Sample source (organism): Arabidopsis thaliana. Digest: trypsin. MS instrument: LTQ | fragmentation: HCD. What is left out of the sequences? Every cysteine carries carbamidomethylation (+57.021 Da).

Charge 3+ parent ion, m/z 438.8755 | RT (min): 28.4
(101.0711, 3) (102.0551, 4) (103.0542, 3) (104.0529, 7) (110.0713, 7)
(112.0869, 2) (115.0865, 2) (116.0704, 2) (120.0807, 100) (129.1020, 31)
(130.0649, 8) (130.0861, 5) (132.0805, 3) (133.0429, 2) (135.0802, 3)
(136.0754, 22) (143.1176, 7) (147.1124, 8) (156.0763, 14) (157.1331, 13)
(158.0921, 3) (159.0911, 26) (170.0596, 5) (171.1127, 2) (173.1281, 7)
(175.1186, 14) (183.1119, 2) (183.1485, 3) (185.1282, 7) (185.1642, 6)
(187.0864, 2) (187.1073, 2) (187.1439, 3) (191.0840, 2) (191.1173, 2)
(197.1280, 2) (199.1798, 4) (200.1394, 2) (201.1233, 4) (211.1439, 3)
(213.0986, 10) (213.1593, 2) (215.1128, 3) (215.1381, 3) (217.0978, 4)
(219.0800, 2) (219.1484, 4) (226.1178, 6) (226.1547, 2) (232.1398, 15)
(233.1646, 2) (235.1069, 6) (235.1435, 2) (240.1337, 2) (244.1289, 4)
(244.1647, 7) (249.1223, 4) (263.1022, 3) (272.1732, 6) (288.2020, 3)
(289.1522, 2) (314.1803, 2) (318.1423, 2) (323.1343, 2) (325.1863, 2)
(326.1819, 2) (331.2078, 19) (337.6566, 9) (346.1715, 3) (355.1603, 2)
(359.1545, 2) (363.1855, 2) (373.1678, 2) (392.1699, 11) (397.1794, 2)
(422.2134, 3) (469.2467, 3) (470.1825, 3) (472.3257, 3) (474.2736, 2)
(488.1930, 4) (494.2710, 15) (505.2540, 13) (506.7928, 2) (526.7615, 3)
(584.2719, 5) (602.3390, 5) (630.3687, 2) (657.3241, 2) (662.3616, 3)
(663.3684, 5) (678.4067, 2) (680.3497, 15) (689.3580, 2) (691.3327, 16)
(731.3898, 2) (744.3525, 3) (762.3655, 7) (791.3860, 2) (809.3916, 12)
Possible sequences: {"FDDKEWYVGR": 0.99}
PTMs: none
Formula: C61H83N15O18
Error: +0.5 ppm
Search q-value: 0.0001
Taxon: Arabidopsis thaliana
Interpreted peaks: 102.0551: imm(E); 112.0869: imm(R-17); 120.0807: imm(F); 136.0754: imm(Y); 158.0921: y1-17; 159.0911: imm(W); 175.1186: y1; 215.1128: y2-17; 232.1398: y2; 235.1069: a2; 244.1289: int. DK; 263.1022: b2; 314.1803: y3-17; 331.2078: y3; 355.1603: int. DKE-18; 359.1545: int. DDK; 373.1678: int. DKE; 469.2467: y7^2; 494.2710: y4; 526.7615: y8^2; 584.2719: y9^2; 680.3497: y5; 791.3860: y6-18; 809.3916: y6